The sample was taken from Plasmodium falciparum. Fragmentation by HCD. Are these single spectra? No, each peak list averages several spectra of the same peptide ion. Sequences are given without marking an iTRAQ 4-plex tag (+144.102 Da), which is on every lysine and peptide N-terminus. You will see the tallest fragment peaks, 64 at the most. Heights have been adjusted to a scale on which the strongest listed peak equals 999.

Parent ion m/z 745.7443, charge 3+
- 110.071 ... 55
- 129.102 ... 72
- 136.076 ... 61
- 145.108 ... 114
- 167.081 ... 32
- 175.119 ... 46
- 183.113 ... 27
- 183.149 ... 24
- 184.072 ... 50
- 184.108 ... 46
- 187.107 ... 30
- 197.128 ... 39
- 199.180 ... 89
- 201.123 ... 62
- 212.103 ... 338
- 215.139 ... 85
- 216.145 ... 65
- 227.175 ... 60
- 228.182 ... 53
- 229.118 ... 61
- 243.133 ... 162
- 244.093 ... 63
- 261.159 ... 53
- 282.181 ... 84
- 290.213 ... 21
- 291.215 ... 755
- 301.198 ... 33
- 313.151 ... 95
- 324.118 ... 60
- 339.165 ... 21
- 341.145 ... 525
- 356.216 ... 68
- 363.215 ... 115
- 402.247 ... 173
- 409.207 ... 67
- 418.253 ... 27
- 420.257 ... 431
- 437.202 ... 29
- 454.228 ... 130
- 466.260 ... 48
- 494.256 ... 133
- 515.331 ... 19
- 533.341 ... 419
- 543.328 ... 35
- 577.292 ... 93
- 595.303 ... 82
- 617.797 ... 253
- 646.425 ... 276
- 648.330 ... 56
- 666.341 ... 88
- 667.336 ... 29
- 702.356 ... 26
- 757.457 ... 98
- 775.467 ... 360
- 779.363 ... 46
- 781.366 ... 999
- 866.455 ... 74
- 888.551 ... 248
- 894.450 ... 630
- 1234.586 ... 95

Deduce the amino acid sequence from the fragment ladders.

The precursor sits at m/z 745.7443 with charge 3+, so the neutral mass is 2234.211 Da.

Beginning at water plus a proton (19.018), read the y ions from the C-terminus:
y1 291.215: +272.197 = K(+144.10)
y2 420.257: +129.042 = E
y3 533.341: +113.084 = L/I
y4 646.425: +113.084 = L/I
y5 775.467: +129.042 = E
y6 888.551: +113.084 = L/I
What is left from the last y ion to MH+: 1346.67 = residues left unassigned

We read the b series from the N-terminus, starting from a proton (1.007):
b1 216.145: +215.138 = A with the terminal +144.10
b2 363.215: +147.070 = F
b3 494.256: +131.041 = M
b4 595.303: +101.047 = T
b5 666.341: +71.038 = A
b6 781.366: +115.025 = D
b7 894.450: +113.084 = L/I
b ion 1234.586: +340.136 = residues left unassigned

From b 1234.586, y 888.551 and the neutral mass: 113.09 = L/I

Putting the steps together: AFMTADL[340.136]LLELLEK. This is not a full sequence. Leu and Ile weigh the same, so both are written L.

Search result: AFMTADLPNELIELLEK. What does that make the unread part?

Gap 340.136 -> PNE (340.138)
The peptide's calculated mass is 2234.211 Da.

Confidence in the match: 99%
Fragment annotation:
m/z 291.22: y1 +K
m/z 420.26: y2 +E
m/z 533.34: y3 +L
m/z 646.43: y4 +L
m/z 775.47: y5 +E
m/z 888.55: y6 +I
m/z 216.15: b1 +A
m/z 363.22: b2 +F
m/z 494.26: b3 +M
m/z 595.30: b4 +T
m/z 666.34: b5 +A
m/z 781.37: b6 +D
m/z 894.45: b7 +L
m/z 1234.59: b10 +PNE
m/z 402.25: y2-18
m/z 515.33: y3-18
m/z 757.46: y5-18
m/z 577.29: b4-18
m/z 648.33: b5-18
m/z 466.26: a3
m/z 866.46: a7
m/z 184.11: int. PN-28
m/z 199.18: int. LI-28
m/z 201.12: int. DL-28
m/z 212.10: int. PN
m/z 215.14: int. EL-28
m/z 227.18: int. LI
m/z 229.12: int. DL
m/z 243.13: int. EL
m/z 244.09: int. NE
m/z 341.15: int. PNE
m/z 356.22: int. ELI
m/z 454.23: int. LPNE
m/z 145.11: tag ion
m/z 667.34: b5 13C